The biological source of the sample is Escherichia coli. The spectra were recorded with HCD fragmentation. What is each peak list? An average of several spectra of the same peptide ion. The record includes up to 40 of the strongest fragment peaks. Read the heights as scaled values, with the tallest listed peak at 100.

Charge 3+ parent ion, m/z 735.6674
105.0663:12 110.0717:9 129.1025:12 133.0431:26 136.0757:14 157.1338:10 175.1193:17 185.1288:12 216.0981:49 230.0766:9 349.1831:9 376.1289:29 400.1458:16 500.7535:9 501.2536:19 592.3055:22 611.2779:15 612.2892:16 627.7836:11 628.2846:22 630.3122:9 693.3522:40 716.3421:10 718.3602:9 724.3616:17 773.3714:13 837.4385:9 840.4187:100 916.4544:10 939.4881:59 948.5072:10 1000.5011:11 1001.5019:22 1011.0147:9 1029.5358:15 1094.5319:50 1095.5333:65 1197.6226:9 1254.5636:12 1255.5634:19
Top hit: ETDADEIM[+15.9949]VNGQIFDHQAR - low, 60%
Peak assignments: 110.0717 is imm(H) | 175.1193 is y1 | 716.3421 is y12(2+) | 773.3714 is y6 | 837.4385 is y14(2+)